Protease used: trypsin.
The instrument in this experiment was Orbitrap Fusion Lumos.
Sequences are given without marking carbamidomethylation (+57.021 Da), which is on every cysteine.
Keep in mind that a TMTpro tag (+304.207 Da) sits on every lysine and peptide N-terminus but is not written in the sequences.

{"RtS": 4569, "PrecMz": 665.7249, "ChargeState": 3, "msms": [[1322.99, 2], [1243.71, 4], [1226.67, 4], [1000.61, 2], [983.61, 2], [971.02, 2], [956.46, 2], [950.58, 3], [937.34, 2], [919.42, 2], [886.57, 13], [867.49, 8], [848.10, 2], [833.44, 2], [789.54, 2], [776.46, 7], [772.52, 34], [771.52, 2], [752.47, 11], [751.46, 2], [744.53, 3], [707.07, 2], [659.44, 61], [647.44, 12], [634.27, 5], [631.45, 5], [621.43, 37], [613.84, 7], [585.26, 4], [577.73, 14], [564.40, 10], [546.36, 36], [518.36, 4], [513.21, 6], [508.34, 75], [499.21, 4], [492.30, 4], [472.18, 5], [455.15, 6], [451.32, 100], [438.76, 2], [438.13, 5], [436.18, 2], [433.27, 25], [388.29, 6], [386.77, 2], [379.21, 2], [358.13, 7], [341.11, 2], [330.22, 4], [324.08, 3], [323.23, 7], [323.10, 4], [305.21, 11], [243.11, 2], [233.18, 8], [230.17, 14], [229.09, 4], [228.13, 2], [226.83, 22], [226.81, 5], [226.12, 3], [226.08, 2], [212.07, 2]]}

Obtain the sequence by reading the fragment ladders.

The 3+ precursor ion, m/z 665.7249, has neutral mass 1994.153 Da.

y ladder (C-terminus first), start = water + proton (19.018):
y1 451.32: +432.30 = K(+304.21)
y2 508.34: +57.02 = G
y3 621.43: +113.09 = L/I
y4 752.47: +131.04 = M
y5 867.49: +115.02 = D
Subtract the last y ion from the whole peptide (MH+): 1127.67 = an unassigned stretch

b ladder, starting at 1.007 for a proton, read from the N-terminus:
b1 433.27: +432.26 = Q with the terminal +304.21
b2 546.36: +113.09 = L/I
b3 659.44: +113.08 = L/I
b4 772.52: +113.08 = L/I
b5 886.57: +114.05 = N
b6 1000.61: +114.04 = N
b8 1243.71: +243.10 = a gap, perhaps D + Q, or E + N, or G + W

From b 1000.61, y 867.49 and the neutral mass: 128.07 = Q

Sequence matched: QLLLNNQDMLGK (theoretical mass 1994.148 Da). The ladders do not distinguish L from I.

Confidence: 0.99
Fragment assignments: 228.13 [internal LN], 229.09 [internal NN], 243.11 [internal NQ], 305.21 [intact tag], 358.13 [internal NQD], 433.27 [b1], 451.32 [y1], 472.18 [internal NNQD], 508.34 [y2], 518.36 [a2], 546.36 [b2], 621.43 [y3], 631.45 [a3], 659.44 [b3], 744.53 [a4], 752.47 [y4], 772.52 [b4], 867.49 [y5], 886.57 [b5], 1000.61 [b6], 1226.67 [b8-NH3], 1243.71 [b8]